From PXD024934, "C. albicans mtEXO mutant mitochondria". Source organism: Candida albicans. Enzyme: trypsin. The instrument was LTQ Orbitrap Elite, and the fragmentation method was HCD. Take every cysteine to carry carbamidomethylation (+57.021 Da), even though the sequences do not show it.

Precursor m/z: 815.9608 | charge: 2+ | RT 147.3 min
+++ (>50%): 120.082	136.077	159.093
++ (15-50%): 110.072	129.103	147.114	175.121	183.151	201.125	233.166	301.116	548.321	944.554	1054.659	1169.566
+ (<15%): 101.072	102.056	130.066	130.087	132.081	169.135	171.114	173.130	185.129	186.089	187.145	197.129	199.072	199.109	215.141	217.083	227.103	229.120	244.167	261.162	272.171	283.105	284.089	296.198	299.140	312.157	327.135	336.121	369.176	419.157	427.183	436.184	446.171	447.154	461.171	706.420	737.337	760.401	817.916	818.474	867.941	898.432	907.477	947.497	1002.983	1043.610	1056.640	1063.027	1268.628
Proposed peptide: QGDYLPVVIDTVLAK
Estimated confidence: high, 90%
Modifications: none | Theoretical neutral mass: 1629.8978 Da | Precursor error: +5.7 ppm | Intensity explained: 31% | Source protein: Peroxisomal ATPase PEX6 (PEX6, Q59ZE6) | Position in protein: 415-429 | Taxon: Candida albicans | Precursor neutral mass: 1629.907 Da | Order taken from the database: Q1-G2, Y4-L5, P6-A14
Interpreted peaks:
y1 147.114
y10 1054.659
b2 186.089
b3 301.116
y1-H2O 129.103
y1-NH3 130.087
y2-NH3 201.125
b3-H2O 283.105
b3-NH3 284.089
b4-H2O 446.171
b4-NH3 447.154
a1 101.072
internal-PVV 296.198
internal-GDY 336.121
imm Y 136.077